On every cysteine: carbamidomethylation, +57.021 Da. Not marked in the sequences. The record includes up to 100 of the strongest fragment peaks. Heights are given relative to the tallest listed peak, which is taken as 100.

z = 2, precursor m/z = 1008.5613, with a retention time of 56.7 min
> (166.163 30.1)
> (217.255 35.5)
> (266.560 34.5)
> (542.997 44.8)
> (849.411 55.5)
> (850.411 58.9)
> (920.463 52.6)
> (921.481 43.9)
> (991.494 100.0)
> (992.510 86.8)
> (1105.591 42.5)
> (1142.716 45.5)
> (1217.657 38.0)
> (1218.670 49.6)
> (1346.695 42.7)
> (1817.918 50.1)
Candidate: IIGSSVLEILAAPNFQTSR
P(correct): 90%
Elemental formula: C90H150N24O28; Protein's organism: Saccharomyces cerevisiae; Observed mass: 2015.108 Da; Order not shown by the fragments: I1-L7, P13-R19
Matched peaks: 849.411 y7; 850.411 y7 iso1; 920.463 y8; 991.494 y9; 1217.657 y11; 1218.670 y11 iso1; 1346.695 y12

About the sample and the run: The analysed material came from Saccharomyces cerevisiae. Conditions of this sample: method: Orbitrap Fusion Lumos, C-terminal FLAG tag dataset. Digestion was done with trypsin.